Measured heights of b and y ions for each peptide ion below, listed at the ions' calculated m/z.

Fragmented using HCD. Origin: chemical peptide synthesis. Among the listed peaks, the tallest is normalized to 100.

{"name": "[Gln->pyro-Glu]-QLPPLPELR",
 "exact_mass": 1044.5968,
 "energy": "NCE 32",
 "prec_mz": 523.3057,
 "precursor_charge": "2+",
 "ms2": {"821.488": [5, "y(7)"],"724.435": [49, "y(6)"],"627.382": [6, "y(5)"],"514.298": [56, "y(4)"],"419.229": [6, "b(4)"],"417.246": [1, "y(3)"],"411.248": [100, "y(7)^2"],"362.721": [10, "y(6)^2"],"322.176": [18, "b(3)"],"288.203": [12, "y(2)"],"257.653": [1, "y(4)^2"],"225.123": [2, "b(2)"],"175.119": [3, "y(1)"]}}

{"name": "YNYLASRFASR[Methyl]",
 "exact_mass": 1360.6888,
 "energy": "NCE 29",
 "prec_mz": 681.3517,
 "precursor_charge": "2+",
 "ms2": {"1173.569": [52, "b(10)"],"1086.537": [10, "b(9)"],"868.431": [11, "b(7)"],"808.442": [12, "y(7)"],"737.405": [5, "y(6)"],"599.820": [16, "y(10)^2"],"554.261": [5, "b(4)"],"542.799": [27, "y(9)^2"],"494.272": [21, "y(4)"],"461.267": [8, "y(8)^2"],"441.177": [63, "b(3)"],"369.206": [3, "y(6)^2"],"347.204": [3, "y(3)"],"278.114": [100, "b(2)"],"276.167": [4, "y(2)"],"189.135": [79, "y(1)"]}}

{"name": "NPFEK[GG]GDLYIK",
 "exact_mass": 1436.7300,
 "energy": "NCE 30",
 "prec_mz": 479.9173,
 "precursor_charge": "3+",
 "ms2": {"1226.642": [2, "y(9)"],"1178.548": [2, "b(9)"],"1079.573": [4, "y(8)"],"1015.484": [2, "b(8)"],"950.531": [10, "y(7)"],"730.352": [3, "b(5)"],"708.393": [100, "y(6)"],"662.351": [63, "y(10)^2"],"651.371": [34, "y(5)"],"613.824": [18, "y(9)^2"],"540.290": [9, "y(8)^2"],"536.344": [68, "y(4)"],"488.214": [11, "b(4)"],"475.769": [28, "y(7)^2"],"423.260": [57, "y(3)"],"365.680": [2, "b(5)^2"],"359.171": [14, "b(3)"],"354.700": [2, "y(6)^2"],"326.189": [4, "y(5)^2"],"268.676": [9, "y(4)^2"],"260.197": [58, "y(2)"],"212.134": [6, "y(3)^2"],"212.103": [13, "b(2)"],"147.113": [85, "y(1)"]}}

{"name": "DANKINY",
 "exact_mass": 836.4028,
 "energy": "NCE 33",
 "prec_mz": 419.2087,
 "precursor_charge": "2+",
 "ms2": {"656.336": [20, "b(6)"],"651.346": [32, "y(5)"],"542.293": [53, "b(5)"],"537.303": [21, "y(4)"],"429.209": [20, "b(4)"],"409.208": [6, "y(3)"],"301.114": [18, "b(3)"],"296.124": [24, "y(2)"],"187.071": [55, "b(2)"],"182.081": [100, "y(1)"]}}

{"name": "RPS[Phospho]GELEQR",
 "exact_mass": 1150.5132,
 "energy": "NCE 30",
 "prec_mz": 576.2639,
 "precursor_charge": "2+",
 "ms2": {"977.409": [4, "b(8)"],"898.367": [41, "y(7)"],"849.350": [15, "b(7)"],"731.368": [24, "y(6)"],"720.308": [5, "b(6)"],"607.224": [5, "b(5)"],"545.304": [11, "y(4)"],"432.220": [3, "y(3)"],"303.178": [46, "y(2)"],"254.161": [100, "b(2)"],"175.119": [12, "y(1)"]}}

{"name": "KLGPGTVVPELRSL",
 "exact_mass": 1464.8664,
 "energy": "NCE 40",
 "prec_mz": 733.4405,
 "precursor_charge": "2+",
 "ms2": {"1337.779": [16, "y(13)"],"1224.695": [45, "y(12)"],"1167.673": [20, "y(11)"],"1070.620": [18, "y(10)"],"1013.599": [12, "y(9)"],"978.562": [3, "b(10)"],"912.551": [28, "y(8)"],"813.483": [43, "y(7)"],"752.466": [4, "b(8)"],"714.414": [100, "y(6)"],"653.398": [3, "b(7)"],"617.362": [3, "y(5)"],"554.330": [2, "b(6)"],"507.303": [4, "y(9)^2"],"488.319": [55, "y(4)"],"453.282": [3, "b(5)"],"375.235": [15, "y(3)"],"327.203": [8, "b(7)^2"],"299.208": [12, "b(3)"],"242.186": [9, "b(2)"],"219.134": [3, "y(2)"],"132.102": [2, "y(1)"]}}

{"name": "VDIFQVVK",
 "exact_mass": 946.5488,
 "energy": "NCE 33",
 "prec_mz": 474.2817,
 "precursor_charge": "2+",
 "ms2": {"848.488": [100, "y(7)"],"733.461": [78, "y(6)"],"702.382": [4, "b(6)"],"620.377": [88, "y(5)"],"603.314": [31, "b(5)"],"475.255": [10, "b(4)"],"473.308": [33, "y(4)"],"345.250": [35, "y(3)"],"328.187": [17, "b(3)"],"246.181": [44, "y(2)"],"215.103": [62, "b(2)"],"147.113": [47, "y(1)"]}}